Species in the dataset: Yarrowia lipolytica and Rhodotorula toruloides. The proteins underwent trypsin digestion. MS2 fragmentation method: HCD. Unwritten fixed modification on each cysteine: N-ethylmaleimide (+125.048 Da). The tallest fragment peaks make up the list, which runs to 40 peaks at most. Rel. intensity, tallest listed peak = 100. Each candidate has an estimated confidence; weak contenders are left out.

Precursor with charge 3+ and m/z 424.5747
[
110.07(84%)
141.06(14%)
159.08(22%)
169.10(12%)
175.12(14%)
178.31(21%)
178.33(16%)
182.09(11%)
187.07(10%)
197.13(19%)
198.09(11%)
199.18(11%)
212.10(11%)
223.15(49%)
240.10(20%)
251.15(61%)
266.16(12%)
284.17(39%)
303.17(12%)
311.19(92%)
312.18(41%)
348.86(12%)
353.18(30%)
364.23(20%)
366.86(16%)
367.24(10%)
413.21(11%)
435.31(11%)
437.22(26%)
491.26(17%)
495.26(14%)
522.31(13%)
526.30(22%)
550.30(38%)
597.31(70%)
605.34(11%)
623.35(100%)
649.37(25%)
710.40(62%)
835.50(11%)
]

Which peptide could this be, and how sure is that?
GELHLVPLEHK, probability 99%

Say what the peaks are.
| m/z | ion |
|---|---|
| 623.35 | y_5+ |
| 110.07 | immonium H |
| 251.15 | internal-LH |
| 223.15 | internal-LH-CO |
| 312.18 | y_5++ |
| 284.17 | y_2+ |
| 550.30 | b_5+ |
| 437.22 | b_4+ |
| 649.37 | b_6+ |
| 526.30 | y_4+ |
| 159.08 | a_2+ |
| 364.23 | internal-LHL |
| 197.13 | internal-VP |
| 522.31 | a_5+ |
| 266.16 | y_2-H2O+ |
| 303.17 | y_5-H2O++ |
| 835.50 | y_7+ |
| 605.34 | y_5-H2O+ |
| 413.21 | y_3+ |
| 187.07 | b_2+ |

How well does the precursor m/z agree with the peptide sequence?
The calculated m/z comes out at 424.5751, for an error of -0.9 ppm.

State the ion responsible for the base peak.
Ion y_5+ is the peak at m/z 623.35: the last 5 residues (PLEHK), charge 1+.

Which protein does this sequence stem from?
SGT1 protein-domain containing protein (FGENESH: predicted gene_5.151, A0A0K3CDW5, Rhodotorula toruloides), residues 144 to 154.

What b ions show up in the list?
b2, b4, b5 and b6.